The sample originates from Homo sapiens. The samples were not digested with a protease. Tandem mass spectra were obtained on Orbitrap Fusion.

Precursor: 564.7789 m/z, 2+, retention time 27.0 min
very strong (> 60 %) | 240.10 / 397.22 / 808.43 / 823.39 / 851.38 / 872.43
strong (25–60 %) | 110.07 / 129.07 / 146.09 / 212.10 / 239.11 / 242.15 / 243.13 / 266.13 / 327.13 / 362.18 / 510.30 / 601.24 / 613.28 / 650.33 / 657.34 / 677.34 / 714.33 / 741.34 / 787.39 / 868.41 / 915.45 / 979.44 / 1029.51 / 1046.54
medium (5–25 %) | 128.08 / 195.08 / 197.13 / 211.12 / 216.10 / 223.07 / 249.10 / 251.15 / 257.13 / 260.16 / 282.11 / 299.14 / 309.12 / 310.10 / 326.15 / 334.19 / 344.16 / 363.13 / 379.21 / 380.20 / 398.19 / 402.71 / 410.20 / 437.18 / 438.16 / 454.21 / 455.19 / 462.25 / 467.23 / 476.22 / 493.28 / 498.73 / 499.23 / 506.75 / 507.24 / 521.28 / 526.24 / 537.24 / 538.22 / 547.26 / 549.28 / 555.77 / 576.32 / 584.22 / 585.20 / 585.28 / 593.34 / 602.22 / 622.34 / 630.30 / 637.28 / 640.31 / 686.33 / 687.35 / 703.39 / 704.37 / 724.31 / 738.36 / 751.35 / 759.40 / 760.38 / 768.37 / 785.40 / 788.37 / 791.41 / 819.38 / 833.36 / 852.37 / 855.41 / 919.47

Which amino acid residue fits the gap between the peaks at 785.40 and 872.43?
The spacing of 87.03 matches serine (S), whose residue mass is 87.03.

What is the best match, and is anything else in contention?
{"QQSQM(ox)LHQL": 0.99}

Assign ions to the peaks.
397.22 -> y3, 240.10 -> b2-NH3, 872.43 -> y7, 808.43 -> y7-CH4SO, 851.38 -> b7-H2O, 242.15 -> y2-H2O, 110.07 -> immonium H, 714.33 -> b6-H2O, 657.34 -> y5, 243.13 -> y2-NH3, 266.13 -> int HQ, 979.44 -> b8-H2O, 601.24 -> b5-H2O, 239.11 -> b2-H2O, 327.13 -> b3-NH3, 510.30 -> y4, 260.16 -> y2, 251.15 -> int LH, 768.37 -> y6-NH3, 555.77 -> precursor-H2O 2+, 593.34 -> y5-CH4SO, 216.10 -> int QS, 602.22 -> b5-NH3, 326.15 -> b3-H2O, 526.24 -> int QM(ox)LH, 379.21 -> y3-H2O, 380.20 -> y3-NH3, 454.21 -> b4-H2O, 398.19 -> int M(ox)LH, 855.41 -> y7-NH3, 499.23 -> b8 2+, 455.19 -> b4-NH3, 257.13 -> b2, 363.13 -> int SQM(ox), 852.37 -> b7-NH3, 640.31 -> y5-NH3, 344.16 -> b3, 493.28 -> y4-NH3, 785.40 -> y6

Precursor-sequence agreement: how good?
Against the calculated m/z of 564.7769, the error is +3.5 ppm.

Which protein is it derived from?
Myelin regulatory factor (MYRF, Q9Y2G1), residues 232 to 240.